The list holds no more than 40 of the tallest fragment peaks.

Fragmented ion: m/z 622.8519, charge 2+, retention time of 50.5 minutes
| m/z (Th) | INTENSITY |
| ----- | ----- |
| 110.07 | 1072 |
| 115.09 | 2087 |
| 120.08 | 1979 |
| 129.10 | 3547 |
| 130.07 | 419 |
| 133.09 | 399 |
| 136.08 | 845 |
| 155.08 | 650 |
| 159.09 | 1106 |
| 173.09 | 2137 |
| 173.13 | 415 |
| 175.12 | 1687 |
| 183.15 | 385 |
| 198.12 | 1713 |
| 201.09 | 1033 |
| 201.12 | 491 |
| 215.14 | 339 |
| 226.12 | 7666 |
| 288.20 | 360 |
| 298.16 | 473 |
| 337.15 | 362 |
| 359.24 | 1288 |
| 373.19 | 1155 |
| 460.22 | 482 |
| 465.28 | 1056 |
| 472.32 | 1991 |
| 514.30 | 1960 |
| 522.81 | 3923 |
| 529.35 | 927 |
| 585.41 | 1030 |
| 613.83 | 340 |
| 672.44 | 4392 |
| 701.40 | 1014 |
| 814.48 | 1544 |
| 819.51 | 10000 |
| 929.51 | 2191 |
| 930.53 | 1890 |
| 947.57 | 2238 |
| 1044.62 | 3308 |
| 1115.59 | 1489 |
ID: AEPQFSIIALR
Conf.: confident, 99%
Formula: C57H93N15O16
Precursor mass error: -2.6 ppm
Share of listed intensity explained: 70%
Backbone bonds with an ion: 9 of 10
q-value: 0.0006
Observed mass: 1243.689 Da
Order not shown by the fragments: A1-E2
Peak identities: 120.08: imm. F, 173.09: a(2)+, 173.13: int(SI-CO), 175.12: y(1)+, 198.12: int(PQ-CO), 201.09: b(2)+, 201.12: int(SI), 226.12: int(PQ), 288.20: y(2)+, 359.24: y(3)+, 373.19: int(PQF), 460.22: int(PQFS), 465.28: y(8)-H2O++, 472.32: y(4)+, 514.30: y(9)-NH3++, 522.81: y(9)++, 585.41: y(5)+, 672.44: y(6)+, 819.51: y(7)+, 947.57: y(8)+, 1044.62: y(9)+

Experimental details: For digestion, trypsin was used. Acquisition: HCD on Q Exactive.